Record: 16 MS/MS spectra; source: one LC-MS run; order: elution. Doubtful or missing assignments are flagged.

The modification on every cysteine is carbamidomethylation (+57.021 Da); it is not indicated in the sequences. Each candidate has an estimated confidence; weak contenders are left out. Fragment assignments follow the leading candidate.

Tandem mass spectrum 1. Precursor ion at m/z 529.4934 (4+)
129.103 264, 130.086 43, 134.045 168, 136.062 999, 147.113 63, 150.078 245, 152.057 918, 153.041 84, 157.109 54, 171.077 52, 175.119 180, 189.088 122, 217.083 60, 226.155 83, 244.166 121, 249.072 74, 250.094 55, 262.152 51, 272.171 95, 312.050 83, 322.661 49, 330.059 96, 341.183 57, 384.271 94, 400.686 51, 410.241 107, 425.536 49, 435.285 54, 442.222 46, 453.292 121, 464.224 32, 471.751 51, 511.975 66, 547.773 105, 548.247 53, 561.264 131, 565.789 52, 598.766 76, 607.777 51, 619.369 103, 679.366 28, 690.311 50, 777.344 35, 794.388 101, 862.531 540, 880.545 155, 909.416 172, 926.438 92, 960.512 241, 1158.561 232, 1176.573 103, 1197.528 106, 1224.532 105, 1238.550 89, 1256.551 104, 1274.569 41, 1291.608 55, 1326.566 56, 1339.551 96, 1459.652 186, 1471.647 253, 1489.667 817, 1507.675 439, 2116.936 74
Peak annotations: 175.119 is y1 | 561.264 is y4 | 598.766 is y10^2 | 157.109 is y1-18 | 464.224 is y8-18^2 | 1459.652 is y13-18 | 453.292 is b4-98 | 1224.532 is b11-17
Sequences that fit:
* KRS[Phospho]VSHGSNHAQNAEEQR | 0.30
* KRSVS[Phospho]HGSNHAQNAEEQR | 0.15
* KRSVSHGS[Phospho]NHAQNAEEQR | 0.15
The fragments leave the site open.
Precursor neutral mass: 2113.944 Da

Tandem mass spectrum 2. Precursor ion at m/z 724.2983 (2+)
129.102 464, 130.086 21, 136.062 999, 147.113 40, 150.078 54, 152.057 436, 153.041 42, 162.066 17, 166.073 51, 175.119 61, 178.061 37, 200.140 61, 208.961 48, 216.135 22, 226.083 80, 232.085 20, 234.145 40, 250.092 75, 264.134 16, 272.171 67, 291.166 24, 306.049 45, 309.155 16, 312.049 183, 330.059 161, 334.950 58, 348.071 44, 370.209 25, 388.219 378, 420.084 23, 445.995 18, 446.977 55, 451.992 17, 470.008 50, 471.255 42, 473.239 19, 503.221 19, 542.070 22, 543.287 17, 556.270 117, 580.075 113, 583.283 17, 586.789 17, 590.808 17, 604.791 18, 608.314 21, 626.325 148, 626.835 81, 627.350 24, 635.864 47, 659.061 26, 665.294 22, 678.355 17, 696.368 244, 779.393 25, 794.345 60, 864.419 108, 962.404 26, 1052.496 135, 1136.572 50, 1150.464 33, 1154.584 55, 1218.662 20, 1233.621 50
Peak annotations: 147.113 is y1 | 234.145 is y2 | 291.166 is y3 | 388.219 is y4 | 794.345 is y8 | 200.140 is b2 | 473.239 is b5 | 129.102 is y1-18 | 130.086 is y1-17 | 216.135 is y2-18 | 370.209 is y4-18 | 471.255 is y5-98 | 696.368 is y8-98 | 556.270 is b6-98 | 962.404 is b10-98
Sequences that fit:
* AKGSET[Phospho]PGAT[Phospho]PGSK | 0.95
Share of listed intensity explained: 30%
Precursor neutral mass: 1446.582 Da

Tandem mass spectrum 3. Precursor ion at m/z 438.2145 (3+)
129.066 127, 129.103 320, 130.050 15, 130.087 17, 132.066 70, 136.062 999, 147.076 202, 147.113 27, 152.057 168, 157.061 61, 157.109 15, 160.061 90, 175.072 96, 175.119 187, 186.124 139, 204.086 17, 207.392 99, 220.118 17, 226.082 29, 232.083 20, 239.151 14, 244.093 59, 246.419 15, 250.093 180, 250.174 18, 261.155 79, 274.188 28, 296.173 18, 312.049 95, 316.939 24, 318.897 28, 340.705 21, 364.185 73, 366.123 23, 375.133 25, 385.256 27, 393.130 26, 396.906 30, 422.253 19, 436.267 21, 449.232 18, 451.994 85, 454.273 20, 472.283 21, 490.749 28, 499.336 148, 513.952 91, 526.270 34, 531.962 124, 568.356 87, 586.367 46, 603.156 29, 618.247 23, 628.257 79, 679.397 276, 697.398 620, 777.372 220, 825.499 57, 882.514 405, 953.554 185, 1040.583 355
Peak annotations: 175.119 is y1 | 274.188 is y2 | 499.336 is y4 | 250.174 is y4^2 | 490.749 is y8^2 | 526.270 is y9^2 | 175.072 is b2 | 157.109 is y1-18 | 385.256 is y3-17 | 568.356 is y5-98 | 697.398 is y6-98 | 777.372 is y6-18 | 825.499 is y7-98 | 882.514 is y8-98 | 953.554 is y9-98 | 1040.583 is y10-98 | 157.061 is b2-18 | 244.093 is b3-18 | 147.076 is a2 | 129.066 is AG internal | 186.124 is GK internal
Sequences that fit:
* SSSAGKES[Phospho]PKVR | 0.99
Share of listed intensity explained: 48%
Precursor neutral mass: 1311.622 Da

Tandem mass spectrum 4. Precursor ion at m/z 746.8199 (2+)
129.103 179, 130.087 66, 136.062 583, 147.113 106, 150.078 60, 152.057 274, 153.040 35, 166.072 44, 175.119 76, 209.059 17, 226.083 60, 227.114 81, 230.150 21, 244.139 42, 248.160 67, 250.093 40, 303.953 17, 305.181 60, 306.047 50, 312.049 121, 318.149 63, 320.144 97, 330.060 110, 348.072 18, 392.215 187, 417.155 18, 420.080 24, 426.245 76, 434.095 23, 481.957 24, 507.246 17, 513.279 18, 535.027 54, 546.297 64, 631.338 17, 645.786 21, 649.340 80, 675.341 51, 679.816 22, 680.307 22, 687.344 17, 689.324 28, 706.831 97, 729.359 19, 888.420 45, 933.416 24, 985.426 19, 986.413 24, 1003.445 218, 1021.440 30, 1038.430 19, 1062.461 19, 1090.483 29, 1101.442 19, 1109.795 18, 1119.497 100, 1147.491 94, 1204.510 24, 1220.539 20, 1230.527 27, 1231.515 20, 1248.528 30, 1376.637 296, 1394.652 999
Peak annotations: 147.113 is y1 | 248.160 is y2 | 305.181 is y3 | 392.215 is y4 | 507.246 is y5 | 244.139 is b2 | 986.413 is b9 | 1101.442 is b10 | 129.103 is y1-18 | 130.087 is y1-17 | 230.150 is y2-18 | 1038.430 is y11-98 | 227.114 is b2-17 | 426.245 is b4-98 | 513.279 is b5-98 | 687.344 is b7-98 | 888.420 is b9-98 | 1003.445 is b10-98 | 1090.483 is b11-98 | 1147.491 is b12-98 | 1248.528 is b13-98
Sequences that fit:
* SRLS[Phospho]SSSSNDSGTK | 0.30
* SRLSSSS[Phospho]SNDSGTK | 0.20
* SRLSS[Phospho]SSSNDSGTK | 0.20
* SRLSSS[Phospho]SSNDSGTK | 0.15
The fragments leave the site open.
Precursor neutral mass: 1491.625 Da

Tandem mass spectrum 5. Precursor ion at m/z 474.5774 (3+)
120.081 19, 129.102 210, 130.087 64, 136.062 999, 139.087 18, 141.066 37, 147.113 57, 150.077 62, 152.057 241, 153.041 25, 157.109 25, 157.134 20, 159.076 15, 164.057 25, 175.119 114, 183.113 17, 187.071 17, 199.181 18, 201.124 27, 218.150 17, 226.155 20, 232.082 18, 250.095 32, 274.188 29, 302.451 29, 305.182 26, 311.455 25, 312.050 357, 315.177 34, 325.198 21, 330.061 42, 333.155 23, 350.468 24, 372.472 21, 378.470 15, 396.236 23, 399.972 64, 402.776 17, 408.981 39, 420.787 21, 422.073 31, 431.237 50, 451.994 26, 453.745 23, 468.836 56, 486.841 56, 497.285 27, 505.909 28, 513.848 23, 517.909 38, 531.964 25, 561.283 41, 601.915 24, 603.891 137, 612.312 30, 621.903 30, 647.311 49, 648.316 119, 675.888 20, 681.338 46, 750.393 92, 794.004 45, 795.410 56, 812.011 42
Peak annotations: 147.113 is y1 | 218.150 is y2 | 305.182 is y3 | 325.198 is b3 | 396.236 is b4 | 497.285 is b5 | 612.312 is b6 | 129.102 is y1-18 | 130.087 is y1-17 | 201.124 is y2-17 | 681.338 is b7-98 | 453.745 is b9-98^2
Sequences that fit:
* RPAATDS[Phospho]PKLSAK | 0.90
Share of listed intensity explained: 14%
Precursor neutral mass: 1420.710 Da

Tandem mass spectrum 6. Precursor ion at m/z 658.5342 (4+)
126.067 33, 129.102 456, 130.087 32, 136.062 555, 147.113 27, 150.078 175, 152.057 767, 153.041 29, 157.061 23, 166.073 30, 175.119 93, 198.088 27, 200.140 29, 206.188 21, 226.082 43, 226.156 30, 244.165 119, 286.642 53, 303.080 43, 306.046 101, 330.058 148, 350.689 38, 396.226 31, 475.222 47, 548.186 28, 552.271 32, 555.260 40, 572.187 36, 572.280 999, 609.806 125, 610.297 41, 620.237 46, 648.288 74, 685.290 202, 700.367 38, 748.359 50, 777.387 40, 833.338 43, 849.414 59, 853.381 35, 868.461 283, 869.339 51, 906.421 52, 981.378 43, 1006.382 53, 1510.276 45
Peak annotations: 175.119 is y1 | 475.222 is y4 | 572.280 is y5 | 286.642 is y5^2 | 700.367 is y6 | 350.689 is y6^2 | 868.461 is y8 | 555.260 is y5-17 | 981.378 is b10-98 | 833.338 is b16-98^2 | 685.290 is PRDNSD internal
Sequences that fit:
* GGSSEELHDS[Phospho]PRDNSDPAKPGNER | 0.45
* GGSS[Phospho]EELHDSPRDNSDPAKPGNER | 0.20
* GGS[Phospho]SEELHDSPRDNSDPAKPGNER | 0.15
* GGSSEELHDSPRDNS[Phospho]DPAKPGNER | 0.10
The fragments leave the site open.
Precursor neutral mass: 2630.108 Da

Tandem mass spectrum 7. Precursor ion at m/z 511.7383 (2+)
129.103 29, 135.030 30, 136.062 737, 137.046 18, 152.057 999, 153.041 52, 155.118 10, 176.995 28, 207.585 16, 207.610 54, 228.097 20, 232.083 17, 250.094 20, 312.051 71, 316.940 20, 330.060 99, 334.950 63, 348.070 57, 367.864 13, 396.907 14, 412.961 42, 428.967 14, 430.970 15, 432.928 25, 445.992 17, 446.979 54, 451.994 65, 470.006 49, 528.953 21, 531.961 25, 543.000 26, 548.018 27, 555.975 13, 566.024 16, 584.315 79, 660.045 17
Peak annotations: 584.315 is y5 | 228.097 is b3-98
Sequences that fit:
* TGS[Phospho]LPSQPR | 0.70
* T[Phospho]GSLPSQPR | 0.15
The fragments leave the site open.
Precursor neutral mass: 1021.462 Da

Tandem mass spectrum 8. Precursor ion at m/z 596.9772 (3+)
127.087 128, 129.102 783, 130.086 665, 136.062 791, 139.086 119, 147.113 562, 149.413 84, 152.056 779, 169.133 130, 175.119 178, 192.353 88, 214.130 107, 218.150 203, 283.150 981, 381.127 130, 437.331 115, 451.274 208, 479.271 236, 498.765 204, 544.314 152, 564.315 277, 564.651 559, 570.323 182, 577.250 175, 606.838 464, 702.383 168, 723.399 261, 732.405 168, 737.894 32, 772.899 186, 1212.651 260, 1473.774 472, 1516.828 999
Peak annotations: 147.113 is y1 | 218.150 is y2 | 544.314 is y6 | 479.271 is y10^2 | 606.838 is y13^2 | 214.130 is b2 | 381.127 is b3 | 577.250 is b5 | 129.102 is y1-18 | 130.086 is y1-17 | 283.150 is b3-98 | 1473.774 is b16-98 | 564.315 is precursor-98^3 | 564.651 is precursor-98^3+i
Sequences that fit:
* RGS[Phospho]PVPASSGRLPASAAK | 0.90
Share of listed intensity explained: 53%
Precursor neutral mass: 1787.910 Da

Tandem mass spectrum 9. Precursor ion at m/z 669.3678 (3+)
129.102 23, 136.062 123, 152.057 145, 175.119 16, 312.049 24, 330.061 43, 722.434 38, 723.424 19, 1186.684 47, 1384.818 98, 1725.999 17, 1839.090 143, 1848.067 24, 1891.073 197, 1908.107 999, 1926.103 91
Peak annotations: 175.119 is y1 | 722.434 is y6 | 1384.818 is y13 | 1725.999 is y16 | 1839.090 is y17 | 1186.684 is b12-98
Sequences that fit:
* S[Phospho]IGQRPVPGVGRPKPQPR | 0.90
Share of listed intensity explained: 18%
Precursor neutral mass: 2005.082 Da

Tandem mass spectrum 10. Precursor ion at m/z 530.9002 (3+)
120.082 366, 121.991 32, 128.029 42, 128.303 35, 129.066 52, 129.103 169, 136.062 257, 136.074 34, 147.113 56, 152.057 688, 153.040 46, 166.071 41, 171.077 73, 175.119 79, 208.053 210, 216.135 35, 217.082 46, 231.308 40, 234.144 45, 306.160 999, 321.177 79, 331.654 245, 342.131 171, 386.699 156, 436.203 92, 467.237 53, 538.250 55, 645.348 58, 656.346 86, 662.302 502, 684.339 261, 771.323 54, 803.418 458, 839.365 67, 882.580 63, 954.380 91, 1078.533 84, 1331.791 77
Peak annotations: 147.113 is y1 | 234.144 is y2 | 321.177 is y3 | 436.203 is y4 | 662.302 is y6 | 331.654 is y6^2 | 129.103 is y1-18 | 216.135 is y2-18 | 684.339 is b8-98 | 342.131 is PED internal | 120.082 is F immonium
Sequences that fit:
* ASSRVS[Phospho]GGFPEDSSK | 0.35
* ASS[Phospho]RVSGGFPEDSSK | 0.30
* AS[Phospho]SRVSGGFPEDSSK | 0.25
The fragments leave the site open.
Precursor neutral mass: 1589.679 Da

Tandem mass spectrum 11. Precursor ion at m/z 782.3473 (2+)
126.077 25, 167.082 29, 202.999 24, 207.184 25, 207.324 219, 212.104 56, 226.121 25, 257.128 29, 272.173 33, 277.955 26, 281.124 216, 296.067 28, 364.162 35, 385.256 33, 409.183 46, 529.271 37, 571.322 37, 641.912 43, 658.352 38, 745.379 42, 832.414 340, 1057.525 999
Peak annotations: 272.173 is y2 | 385.256 is y3 | 571.322 is y5 | 658.352 is y6 | 745.379 is y7 | 832.414 is y8 | 1057.525 is y10 | 529.271 is y10^2 | 296.067 is b3 | 409.183 is b5-98 | 212.104 is PN internal | 226.121 is PQ internal
Sequences that fit:
* AGS[Phospho]PNPQSSSGELPR | 0.99
Share of listed intensity explained: 72%
Precursor neutral mass: 1562.680 Da

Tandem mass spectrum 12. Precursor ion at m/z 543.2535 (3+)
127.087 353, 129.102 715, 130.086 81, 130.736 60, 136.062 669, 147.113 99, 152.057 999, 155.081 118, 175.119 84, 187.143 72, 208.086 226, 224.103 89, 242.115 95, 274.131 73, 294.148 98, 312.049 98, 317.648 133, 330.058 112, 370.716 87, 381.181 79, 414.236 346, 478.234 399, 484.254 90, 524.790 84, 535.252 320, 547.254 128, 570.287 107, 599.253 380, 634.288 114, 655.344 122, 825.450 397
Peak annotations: 147.113 is y1 | 294.148 is y2 | 381.181 is y3 | 478.234 is y4 | 155.081 is b2 | 242.115 is b3 | 655.344 is b7 | 825.450 is b9 | 129.102 is y1-18 | 130.086 is y1-17 | 414.236 is y4-64 | 547.254 is y5-98 | 274.131 is y5-98^2 | 634.288 is y6-98 | 317.648 is y6-98^2 | 224.103 is b3-18 | 127.087 is a2
Sequences that fit:
* GPSLKGDLGASS[Phospho]PSM[Oxidation]K | 0.95
Share of listed intensity explained: 50%
Precursor neutral mass: 1626.739 Da

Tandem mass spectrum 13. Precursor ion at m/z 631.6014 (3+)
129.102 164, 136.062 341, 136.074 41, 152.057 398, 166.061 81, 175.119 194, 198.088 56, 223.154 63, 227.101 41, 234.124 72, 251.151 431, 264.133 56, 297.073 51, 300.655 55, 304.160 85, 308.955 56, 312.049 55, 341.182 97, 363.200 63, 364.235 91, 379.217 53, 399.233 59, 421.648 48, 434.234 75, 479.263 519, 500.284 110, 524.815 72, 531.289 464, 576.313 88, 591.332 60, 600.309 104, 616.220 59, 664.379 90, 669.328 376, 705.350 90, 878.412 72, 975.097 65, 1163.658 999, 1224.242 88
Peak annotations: 175.119 is y1 | 363.200 is y3 | 434.234 is y4 | 531.289 is y5 | 251.151 is b2 | 364.235 is b3 | 479.263 is b4 | 576.313 is b5 | 705.350 is b6 | 600.309 is y6-98 | 300.655 is y6-98^2 | 223.154 is a2
Sequences that fit:
* IHIDPESQDCS[Phospho]PATSR | 0.95
Share of listed intensity explained: 37%
Precursor neutral mass: 1891.782 Da

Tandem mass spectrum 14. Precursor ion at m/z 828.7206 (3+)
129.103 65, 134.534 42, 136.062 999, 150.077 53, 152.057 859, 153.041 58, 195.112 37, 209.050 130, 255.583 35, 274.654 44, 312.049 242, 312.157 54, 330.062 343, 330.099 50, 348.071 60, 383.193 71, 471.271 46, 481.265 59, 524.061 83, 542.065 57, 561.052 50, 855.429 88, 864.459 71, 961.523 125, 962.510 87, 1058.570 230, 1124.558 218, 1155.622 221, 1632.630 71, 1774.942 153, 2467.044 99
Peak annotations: 471.271 is y4 | 864.459 is y8 | 961.523 is y9 | 481.265 is y9^2 | 1058.570 is y10 | 1155.622 is y11
Sequences that fit:
* [Acetyl]-MNSGTPPPS[Phospho]PSGPPPPPAPQPQAR | 0.25
* [Acetyl]-MNSGT[Phospho]PPPSPSGPPPPPAPQPQAR | 0.20
* [Acetyl]-MNSGTPPPSPS[Phospho]GPPPPPAPQPQAR | 0.05
* [Acetyl]-MNS[Phospho]GTPPPSPSGPPPPPAPQPQAR | 0.05
The fragments leave the site open.
Precursor neutral mass: 2483.140 Da

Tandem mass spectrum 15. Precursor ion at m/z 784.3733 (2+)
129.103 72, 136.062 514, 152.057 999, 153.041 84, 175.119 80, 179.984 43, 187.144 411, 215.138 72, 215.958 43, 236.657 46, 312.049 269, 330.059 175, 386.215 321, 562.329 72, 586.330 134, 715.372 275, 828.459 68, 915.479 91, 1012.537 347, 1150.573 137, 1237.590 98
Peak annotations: 175.119 is y1 | 386.215 is y4 | 586.330 is y6 | 715.372 is y7 | 828.459 is y8 | 915.479 is y9 | 1012.537 is y10 | 215.138 is b2 | 187.144 is a2
Sequences that fit:
* TISSS[Phospho]PSIESLPGGR | 0.55
* TISS[Phospho]SPSIESLPGGR | 0.20
* TIS[Phospho]SSPSIESLPGGR | 0.20
The fragments leave the site open.
Precursor neutral mass: 1566.732 Da

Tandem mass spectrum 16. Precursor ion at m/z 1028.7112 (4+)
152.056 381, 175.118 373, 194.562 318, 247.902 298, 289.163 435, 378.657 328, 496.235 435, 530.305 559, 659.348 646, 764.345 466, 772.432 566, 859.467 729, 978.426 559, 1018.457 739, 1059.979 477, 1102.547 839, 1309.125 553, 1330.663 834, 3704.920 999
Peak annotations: 175.118 is y1 | 289.163 is y2 | 530.305 is y4 | 659.348 is y5 | 772.432 is y6 | 859.467 is y7 | 1102.547 is y9 | 1330.663 is y11 | 1059.979 is y19-98^2
Sequences that fit:
* FQDDRVTNGVHQEPNTGSS[Phospho]PGS[Phospho]PTLDIDQSIEQLNR | 0.35
* FQDDRVTNGVHQEPNTGS[Phospho]SPGS[Phospho]PTLDIDQSIEQLNR | 0.10
* FQDDRVTNGVHQEPNTGS[Phospho]S[Phospho]PGSPTLDIDQSIEQLNR | 0.10
* FQDDRVT[Phospho]NGVHQEPNTGSS[Phospho]PGSPTLDIDQSIEQLNR | 0.05
The fragments leave the site open.
Precursor neutral mass: 4110.816 Da

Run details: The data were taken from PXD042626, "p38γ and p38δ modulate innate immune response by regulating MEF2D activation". The specimen is from Mus musculus. The study asks which substrates the alternative p38 kinases p38γ and p38δ phosphorylate in LPS-stimulated macrophages, using mice expressing kinase-inactive p38γ and lacking p38δ (KIKO), double knockout mice and wild type. Peritoneal macrophages, unstimulated or LPS-stimulated, were compared by phosphoproteomics in triplicate. The sample was digested using trypsin. Which instrument? Q Exactive HF.